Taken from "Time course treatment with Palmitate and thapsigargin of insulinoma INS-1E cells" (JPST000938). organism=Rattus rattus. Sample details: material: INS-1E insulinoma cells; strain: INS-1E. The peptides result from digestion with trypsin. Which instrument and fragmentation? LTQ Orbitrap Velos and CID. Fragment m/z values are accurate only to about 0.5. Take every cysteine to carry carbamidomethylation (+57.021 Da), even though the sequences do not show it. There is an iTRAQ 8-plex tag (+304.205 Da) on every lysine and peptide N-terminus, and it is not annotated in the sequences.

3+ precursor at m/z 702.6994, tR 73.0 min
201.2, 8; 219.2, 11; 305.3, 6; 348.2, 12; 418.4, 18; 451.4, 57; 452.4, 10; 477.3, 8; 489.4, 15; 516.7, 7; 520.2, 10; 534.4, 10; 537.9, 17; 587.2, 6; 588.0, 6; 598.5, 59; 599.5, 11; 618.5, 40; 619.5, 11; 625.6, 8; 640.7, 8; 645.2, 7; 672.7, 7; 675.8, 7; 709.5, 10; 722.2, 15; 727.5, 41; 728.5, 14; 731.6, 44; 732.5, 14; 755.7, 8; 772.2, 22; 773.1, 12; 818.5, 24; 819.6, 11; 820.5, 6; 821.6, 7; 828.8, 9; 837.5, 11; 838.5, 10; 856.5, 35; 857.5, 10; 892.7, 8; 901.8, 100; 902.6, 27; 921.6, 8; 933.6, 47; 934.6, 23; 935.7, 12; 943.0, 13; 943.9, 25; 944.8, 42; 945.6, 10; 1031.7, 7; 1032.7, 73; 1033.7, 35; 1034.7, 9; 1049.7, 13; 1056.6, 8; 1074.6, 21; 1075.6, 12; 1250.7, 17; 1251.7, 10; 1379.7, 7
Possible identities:
1. LAEISDVW[Dioxidation]EEM[Oxidation]K (confidence 90%)
Formula: C78[13C]14H148N20[15N]2O31S | Precursor mass error: -2.3 ppm | Bond coverage: 11 of 11 | Protein match: Spectrin beta chain (Sptbn1, A6JQC5) | Location: 1037-1048 | Stretches of unproven order: none
Annotated peaks: 418.4 is b1; 451.4 is y1; 452.4 is y1 isotope; 489.4 is b2; 537.9 is y5 2+; 587.2 is y6 2+; 598.5 is y2; 599.5 is y2 isotope; 618.5 is b3; 619.5 is b3 isotope; 645.2 is y7 2+; 709.5 is y3-H2O; 727.5 is y3; 728.5 is y3 isotope; 731.6 is b4; 732.5 is b4 isotope; 818.5 is b5; 819.6 is b5 isotope; 828.8 is b11 2+; 856.5 is y4; 857.5 is y4 isotope; 933.6 is b6; 934.6 is b6 isotope; 1032.7 is b7; 1033.7 is b7 isotope; 1056.6 is y5-H2O; 1074.6 is y5; 1075.6 is y5 isotope; 1250.7 is b8; 1251.7 is b8 isotope; 1379.7 is b9